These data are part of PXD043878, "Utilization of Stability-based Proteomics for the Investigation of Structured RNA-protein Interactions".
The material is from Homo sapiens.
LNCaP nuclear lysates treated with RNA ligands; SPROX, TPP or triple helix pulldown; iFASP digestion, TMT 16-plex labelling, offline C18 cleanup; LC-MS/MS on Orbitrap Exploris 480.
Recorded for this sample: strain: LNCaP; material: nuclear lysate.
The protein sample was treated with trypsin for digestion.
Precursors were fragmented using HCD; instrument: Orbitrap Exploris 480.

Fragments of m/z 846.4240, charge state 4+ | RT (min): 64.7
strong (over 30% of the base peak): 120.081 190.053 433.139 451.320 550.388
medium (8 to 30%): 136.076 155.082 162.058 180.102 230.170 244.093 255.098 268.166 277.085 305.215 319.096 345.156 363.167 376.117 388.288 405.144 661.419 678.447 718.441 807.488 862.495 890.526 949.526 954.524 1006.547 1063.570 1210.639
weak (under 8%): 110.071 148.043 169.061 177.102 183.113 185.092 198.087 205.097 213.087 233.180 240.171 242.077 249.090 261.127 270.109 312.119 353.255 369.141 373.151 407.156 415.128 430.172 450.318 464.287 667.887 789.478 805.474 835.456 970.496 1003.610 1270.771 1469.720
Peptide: (ac)-M(ox)EGGFGSDFGGSGSGK(tmtpro)LDPGLIM(ox)EQVK(tmtpro) 90%
PTMs: acetylation on the N-terminus, oxidation on M1, a TMTpro tag on K16, oxidation on M23 and a TMTpro tag on K27 | Elemental formula: C134[13C]14H234N32[15N]4O49S2 | Precursor error: -1.4 ppm | Backbone bonds with an ion: 10 of 26 | Species: Homo sapiens | Neutral mass: 3381.667 Da
Fragment matches: imm. F at 120.081, internal PG at 155.082, a1 at 162.058, internal GF-CO at 177.102, internal DP-CO at 185.092, b1 at 190.053, internal GF at 205.097, internal DP at 213.087, internal EGG at 244.093, internal M(ox)E-CO at 249.090, b2-CH4SO at 255.098, internal IM(ox) at 261.127, internal PGL at 268.166, internal DPG at 270.109, internal M(ox)E at 277.085, tag ion at 305.215, b3-CH4SO at 312.119, b2 at 319.096, b4-CH4SO at 369.141, b3 at 376.117, a4 at 405.144, internal FGSD at 407.156, b4-H2O at 415.128, b4 at 433.139, y1 at 451.320, y2 at 550.388, y3-NH3 at 661.419, y9++ at 667.887, y3 at 678.447, internal GK(tmtpro)LD at 718.441, y4-H2O at 789.478, y4 at 807.488, y5-CH4SO at 890.526, y5 at 954.524, y6-CH4SO at 1003.610, y9-CH4SO at 1270.771